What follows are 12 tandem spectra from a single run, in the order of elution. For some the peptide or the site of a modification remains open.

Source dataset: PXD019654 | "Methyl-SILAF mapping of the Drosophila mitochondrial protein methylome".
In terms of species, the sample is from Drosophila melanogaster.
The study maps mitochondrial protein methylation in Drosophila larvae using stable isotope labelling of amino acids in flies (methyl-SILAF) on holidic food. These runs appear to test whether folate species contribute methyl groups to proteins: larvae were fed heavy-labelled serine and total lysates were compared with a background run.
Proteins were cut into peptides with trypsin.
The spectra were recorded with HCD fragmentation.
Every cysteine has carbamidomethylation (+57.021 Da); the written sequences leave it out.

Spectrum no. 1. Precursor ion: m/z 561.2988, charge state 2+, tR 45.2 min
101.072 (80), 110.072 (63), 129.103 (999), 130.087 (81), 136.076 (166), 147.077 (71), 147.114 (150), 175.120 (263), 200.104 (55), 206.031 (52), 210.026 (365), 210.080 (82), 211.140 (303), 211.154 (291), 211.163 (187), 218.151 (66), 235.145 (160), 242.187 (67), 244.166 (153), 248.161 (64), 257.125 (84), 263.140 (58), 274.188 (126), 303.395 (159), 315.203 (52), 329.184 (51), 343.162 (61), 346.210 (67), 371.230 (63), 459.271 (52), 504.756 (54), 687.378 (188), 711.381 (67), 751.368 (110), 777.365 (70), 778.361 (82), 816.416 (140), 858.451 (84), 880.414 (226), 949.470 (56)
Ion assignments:
129.103: y1-H2O
880.414: y7
147.114: y1
816.416: y7-CH4SO
751.368: y6
130.087: y1-NH3
101.072: imm(Q)
242.187: b2
248.161: y2
371.230: b3
504.756: y8²⁺
Sequence: LKELM(+15.99)DQTK (strong)
Modifications: oxidation on M5; Bonds covered: 5 of 8; Stretches of unproven order: L4-Q7

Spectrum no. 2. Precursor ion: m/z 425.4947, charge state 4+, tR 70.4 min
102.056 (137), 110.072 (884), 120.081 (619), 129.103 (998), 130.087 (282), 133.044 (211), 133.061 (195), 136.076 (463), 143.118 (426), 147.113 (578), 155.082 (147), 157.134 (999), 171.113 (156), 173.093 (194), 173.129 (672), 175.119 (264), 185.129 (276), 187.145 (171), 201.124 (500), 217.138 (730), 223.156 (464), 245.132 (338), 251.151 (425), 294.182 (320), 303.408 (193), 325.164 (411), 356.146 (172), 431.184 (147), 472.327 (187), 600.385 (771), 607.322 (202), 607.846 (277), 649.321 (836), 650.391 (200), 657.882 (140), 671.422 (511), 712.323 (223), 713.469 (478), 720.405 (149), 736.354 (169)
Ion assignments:
157.134: a2
129.103: y1-H2O
147.113: y1
671.422: y6
130.087: y1-NH3
607.846: y10²⁺
185.129: b2
133.044: imm(C(cam))
102.056: imm(E)
Sequence: AIEAVCNRLPATVRK selected as M+1 (moderate)

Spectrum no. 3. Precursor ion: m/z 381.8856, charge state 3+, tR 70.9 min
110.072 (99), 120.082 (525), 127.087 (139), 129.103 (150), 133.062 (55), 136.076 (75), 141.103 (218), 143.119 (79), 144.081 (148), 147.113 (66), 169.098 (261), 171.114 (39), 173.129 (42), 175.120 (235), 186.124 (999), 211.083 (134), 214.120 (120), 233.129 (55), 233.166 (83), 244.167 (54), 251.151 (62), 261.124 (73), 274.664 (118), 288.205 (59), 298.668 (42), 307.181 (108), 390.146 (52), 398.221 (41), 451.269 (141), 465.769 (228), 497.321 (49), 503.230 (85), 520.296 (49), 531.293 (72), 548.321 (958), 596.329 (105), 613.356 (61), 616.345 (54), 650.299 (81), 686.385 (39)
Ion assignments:
186.124: a2
120.082: imm(F)
169.098: int(PA)
175.120: y1
465.769: y8²⁺
141.103: int(PA-CO)
214.120: b2
307.181: y5²⁺
596.329: y5-NH3
143.119: int(GL-CO)
531.293: b5
613.356: y5
298.668: y5-NH3²⁺
171.114: int(GL)
Sequence: NVGLFPANRR (very weak)

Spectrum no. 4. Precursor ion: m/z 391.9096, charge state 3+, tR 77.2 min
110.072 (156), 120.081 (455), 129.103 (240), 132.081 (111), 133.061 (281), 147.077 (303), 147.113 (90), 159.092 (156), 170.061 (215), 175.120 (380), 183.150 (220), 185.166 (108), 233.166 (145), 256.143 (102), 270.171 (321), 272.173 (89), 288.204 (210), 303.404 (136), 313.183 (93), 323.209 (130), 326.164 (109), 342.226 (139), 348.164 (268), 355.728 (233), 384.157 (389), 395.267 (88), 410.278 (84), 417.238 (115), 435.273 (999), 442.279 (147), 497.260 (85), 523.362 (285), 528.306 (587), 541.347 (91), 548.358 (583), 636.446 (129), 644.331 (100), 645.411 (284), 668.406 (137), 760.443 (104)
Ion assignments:
435.273: y3
528.306: b4
548.358: y4
120.081: imm(F)
175.120: y1
645.411: y5
288.204: y2
159.092: imm(W)
342.226: int(RGK)
323.209: y5²⁺
326.164: b2-NH3
256.143: b4-NH3²⁺
313.183: b5²⁺
Sequence: WRGKPLFIR selected as M+1 (very strong)
Modifications: none; Bonds covered: 5 of 8; Stretches of unproven order: W1-K4

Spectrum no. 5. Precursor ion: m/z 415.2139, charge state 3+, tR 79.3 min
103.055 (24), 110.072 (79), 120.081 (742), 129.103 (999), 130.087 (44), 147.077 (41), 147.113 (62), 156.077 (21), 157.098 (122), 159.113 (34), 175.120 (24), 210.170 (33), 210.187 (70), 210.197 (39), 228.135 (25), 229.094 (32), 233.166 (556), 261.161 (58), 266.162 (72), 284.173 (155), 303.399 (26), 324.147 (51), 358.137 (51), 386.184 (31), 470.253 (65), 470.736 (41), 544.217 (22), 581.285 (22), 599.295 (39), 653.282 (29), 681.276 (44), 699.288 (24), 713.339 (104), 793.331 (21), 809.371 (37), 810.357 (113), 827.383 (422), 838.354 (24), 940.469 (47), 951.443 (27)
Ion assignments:
129.103: a2
120.081: imm(F)
233.166: int(FI-CO)
827.383: y6
284.173: y2
157.098: b2
810.357: y6-NH3
713.339: y5
110.072: imm(H)
266.162: y2-H2O
470.253: y3
147.113: y1
261.161: int(FI)
324.147: int(WH)
358.137: int(NNE)
940.469: y7
130.087: y1-NH3
470.736: y7²⁺
599.295: y4
809.371: y6-H2O
229.094: int(NN)
228.135: int(IN)
581.285: y4-H2O
544.217: int(NNEW)
Sequence: GVFINNEWHK (very strong)
Modifications: none; Bonds covered: 8 of 9; Stretches of unproven order: G1-V2

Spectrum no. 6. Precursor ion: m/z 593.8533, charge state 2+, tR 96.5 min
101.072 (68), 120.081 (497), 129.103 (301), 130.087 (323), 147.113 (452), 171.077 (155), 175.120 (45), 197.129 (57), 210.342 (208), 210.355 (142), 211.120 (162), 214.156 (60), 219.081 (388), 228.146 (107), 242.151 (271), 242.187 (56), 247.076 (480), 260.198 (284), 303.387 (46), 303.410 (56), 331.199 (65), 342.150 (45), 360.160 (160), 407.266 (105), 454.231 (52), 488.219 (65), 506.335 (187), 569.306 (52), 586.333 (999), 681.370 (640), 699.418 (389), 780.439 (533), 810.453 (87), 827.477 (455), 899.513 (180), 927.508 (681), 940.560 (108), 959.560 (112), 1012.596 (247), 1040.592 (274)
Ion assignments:
927.508: b8
681.370: b6
780.439: b7
120.081: imm(F)
147.113: y1
130.087: y1-NH3
129.103: y1-H2O
260.198: y2
1040.592: b9
242.151: int(QL)
1012.596: a9
506.335: y4
899.513: a8
211.120: b2-NH3
959.560: y8
228.146: b2
407.266: y3
101.072: imm(Q)
214.156: int(QL-CO)
242.187: y2-H2O
454.231: int(PQLD)
Sequence: ARPQLDVFLK (very strong)
Modifications: none; Bonds covered: 5 of 9; Protein match: ATP synthase subunit g (ATPsynG, Q9VKM3); Stretches of unproven order: A1-R2, P3-D6

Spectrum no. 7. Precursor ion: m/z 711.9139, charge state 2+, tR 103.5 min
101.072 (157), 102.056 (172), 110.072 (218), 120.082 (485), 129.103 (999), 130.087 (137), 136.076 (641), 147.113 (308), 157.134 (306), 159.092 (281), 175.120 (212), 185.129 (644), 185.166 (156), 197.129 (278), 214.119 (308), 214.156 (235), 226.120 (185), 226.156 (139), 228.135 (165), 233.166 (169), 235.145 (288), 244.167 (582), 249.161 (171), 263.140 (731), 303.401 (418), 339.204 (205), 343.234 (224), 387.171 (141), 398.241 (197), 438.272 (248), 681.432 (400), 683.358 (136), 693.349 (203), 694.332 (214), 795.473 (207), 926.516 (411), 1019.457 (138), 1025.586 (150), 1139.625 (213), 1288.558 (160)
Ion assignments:
129.103: y1-H2O
185.129: b2
244.167: y2
926.516: y8
681.432: y6
147.113: y1
157.134: a2
438.272: int(PQIV)
343.234: y3
1139.625: y10
795.473: y7
339.204: int(PQI)
398.241: b4
101.072: imm(Q)
1025.586: y9
226.156: y2-H2O
130.087: y1-NH3
Sequence: LAVNVMNPQIVPK (very strong)
Modifications: none; Bonds covered: 9 of 12; Protein match: GEO09659p1 (Dmel\CG13220, Q6NP72); Stretches of unproven order: L1-A2, P8-I10

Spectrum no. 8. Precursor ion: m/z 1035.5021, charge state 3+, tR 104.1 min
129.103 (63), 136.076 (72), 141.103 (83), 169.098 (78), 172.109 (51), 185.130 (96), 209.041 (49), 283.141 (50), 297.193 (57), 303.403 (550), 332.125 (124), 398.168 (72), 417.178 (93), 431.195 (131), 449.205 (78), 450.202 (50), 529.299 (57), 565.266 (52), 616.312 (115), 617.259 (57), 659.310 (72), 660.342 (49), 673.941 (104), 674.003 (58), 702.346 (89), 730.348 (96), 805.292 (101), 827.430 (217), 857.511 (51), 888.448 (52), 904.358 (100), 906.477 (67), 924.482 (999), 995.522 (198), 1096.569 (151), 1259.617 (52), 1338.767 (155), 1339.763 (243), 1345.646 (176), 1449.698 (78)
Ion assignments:
924.482: y9
827.430: y8
995.522: y10
1345.646: b13
1096.569: y11
616.312: int(PAKGFD)
730.348: b7
417.178: int(PFGD)
702.346: a7
141.103: a2
169.098: b2
136.076: imm(Y)
659.310: int(PFGDEL)
398.168: int(DPGQ)
906.477: y9-H2O
129.103: y1-H2O
617.259: b6
297.193: int(PAK)
565.266: int(PPPSGE)
283.141: int(PGQ)
Sequence: APFGDELPAKGFDPGQDTYTAPPPSGENVK selected as M+2 (strong)
Modifications: none; Bonds covered: 8 of 29; Protein match: Aconitate hydratase, mitochondrial (mAcon1, Q9VIE8); Stretches of unproven order: A1-P2, F3-E6, P8-D13, P14-Y19, P23-K30

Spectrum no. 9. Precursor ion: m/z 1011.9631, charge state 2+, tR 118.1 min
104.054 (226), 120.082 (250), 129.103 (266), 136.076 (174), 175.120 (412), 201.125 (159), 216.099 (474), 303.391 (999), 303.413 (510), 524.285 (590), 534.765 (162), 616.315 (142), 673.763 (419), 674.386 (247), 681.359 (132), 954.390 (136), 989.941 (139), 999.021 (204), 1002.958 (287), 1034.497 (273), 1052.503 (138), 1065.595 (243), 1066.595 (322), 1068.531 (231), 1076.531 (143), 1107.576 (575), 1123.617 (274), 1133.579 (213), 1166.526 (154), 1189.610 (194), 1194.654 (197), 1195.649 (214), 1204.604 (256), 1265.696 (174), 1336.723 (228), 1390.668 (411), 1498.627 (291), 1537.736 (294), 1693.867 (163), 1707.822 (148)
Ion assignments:
524.285: y4
175.120: y1
1498.627: b12
1002.958: p-NH3²⁺
120.082: imm(F)
1068.531: y8
534.765: y8²⁺
201.125: b2
1166.526: y9-NH3
954.390: b8
Sequence: LSETCFTDCIRDFTTR selected as M+1 (moderate)

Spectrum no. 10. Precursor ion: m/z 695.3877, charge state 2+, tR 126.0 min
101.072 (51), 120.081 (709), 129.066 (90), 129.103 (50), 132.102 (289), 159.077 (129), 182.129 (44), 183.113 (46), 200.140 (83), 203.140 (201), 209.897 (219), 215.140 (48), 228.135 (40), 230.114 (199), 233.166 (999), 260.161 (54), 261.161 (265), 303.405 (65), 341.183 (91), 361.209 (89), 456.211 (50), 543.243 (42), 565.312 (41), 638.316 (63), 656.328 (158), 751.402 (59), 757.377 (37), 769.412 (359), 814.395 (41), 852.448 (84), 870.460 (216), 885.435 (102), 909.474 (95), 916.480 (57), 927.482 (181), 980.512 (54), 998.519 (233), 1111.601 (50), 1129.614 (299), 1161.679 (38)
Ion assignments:
233.166: a2
120.081: imm(F)
1129.614: y11
132.102: y1
261.161: b2
203.140: y2
230.114: int(TGA)
656.328: int(PDKDSL)
159.077: int(TG)
341.183: int(PDK)
129.066: int(GA)
361.209: y4
916.480: b8
260.161: y3
101.072: int(GA-CO)
1111.601: y11-H2O
456.211: int(PDKD)
215.140: int(LT)
543.243: int(PDKDS)
565.312: y11²⁺
Sequence: LFPDKDSLLTGAL (very strong)
Modifications: none; Bonds covered: 6 of 12; Protein match: Delta(3,5)-Delta(2,4)-dienoyl-CoA isomerase, mitochondrial (Dmel\CG9577, Q9W5W8); Stretches of unproven order: L1-F2, P3-L8

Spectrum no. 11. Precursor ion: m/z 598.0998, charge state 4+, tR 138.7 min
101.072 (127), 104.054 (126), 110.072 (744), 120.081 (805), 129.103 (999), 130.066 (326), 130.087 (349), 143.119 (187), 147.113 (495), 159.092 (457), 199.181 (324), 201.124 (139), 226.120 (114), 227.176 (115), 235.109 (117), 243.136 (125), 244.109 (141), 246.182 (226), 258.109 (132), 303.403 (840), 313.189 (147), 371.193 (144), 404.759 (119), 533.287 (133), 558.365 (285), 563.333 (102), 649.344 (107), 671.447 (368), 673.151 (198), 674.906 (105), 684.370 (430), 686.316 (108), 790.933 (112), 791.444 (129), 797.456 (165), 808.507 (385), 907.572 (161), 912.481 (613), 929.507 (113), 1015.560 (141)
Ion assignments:
129.103: y1-H2O
110.072: imm(H)
912.481: b8
147.113: y1
684.370: b6
808.507: y7
671.447: y6
130.087: y1-NH3
199.181: a2
558.365: y5
246.182: y2
797.456: b7
907.572: y8
313.189: int(LAQ)
371.193: int(AADL)
1015.560: b19²⁺
258.109: int(AAD)
101.072: imm(Q)
404.759: y7²⁺
227.176: b2
790.933: b15²⁺
649.344: b12²⁺
674.906: y13²⁺
Sequence: ILARDDLDKAADLAVHLAQIVK selected as M+1 (very strong)
Modifications: none; Bonds covered: 13 of 21; Protein match: Succinate--CoA ligase [ADP-forming] subunit beta, mitochondrial (ScsbetaA, Q95U38); Stretches of unproven order: A3-D6, A10-D12, L13-A14, A18-Q19

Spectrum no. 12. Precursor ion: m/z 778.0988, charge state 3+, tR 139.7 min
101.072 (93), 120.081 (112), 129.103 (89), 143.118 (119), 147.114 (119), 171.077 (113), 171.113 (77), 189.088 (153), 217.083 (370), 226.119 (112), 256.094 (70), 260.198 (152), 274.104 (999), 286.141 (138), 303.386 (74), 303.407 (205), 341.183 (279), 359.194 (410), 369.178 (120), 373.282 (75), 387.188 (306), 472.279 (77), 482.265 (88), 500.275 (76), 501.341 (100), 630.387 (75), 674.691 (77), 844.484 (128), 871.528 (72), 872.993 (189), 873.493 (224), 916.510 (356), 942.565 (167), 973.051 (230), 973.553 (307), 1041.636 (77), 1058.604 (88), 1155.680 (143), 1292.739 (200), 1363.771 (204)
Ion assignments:
274.104: b3
359.194: a4
217.083: b2
916.510: y17²⁺
973.553: y18²⁺ 13C
387.188: b4
973.051: y18²⁺
873.493: y16²⁺ 13C
1363.771: y12
1292.739: y11
872.993: y16²⁺
942.565: y8
189.088: a2
260.198: y2
1155.680: y10
286.141: int(DGL)
844.484: y15²⁺
369.178: b4-H2O
143.118: int(GL-CO)
147.114: y1
226.119: int(PQ)
501.341: y4
101.072: imm(Q)
129.103: y1-H2O
482.265: b5-H2O
1041.636: y9
472.279: a5
171.113: int(GL)
500.275: b5
373.282: y3
630.387: y5
871.528: y7
256.094: b3-H2O
Sequence: TDGLLSGPQVAHNVAQLEQLLK selected as M+1 (very strong)
Modifications: none; Bonds covered: 17 of 21; Protein match: Probable 2-oxoadipate dehydrogenase complex component E1 homolog (Oadh, Q9VA02); Stretches of unproven order: T1-D2, P8-V10, Q16-L17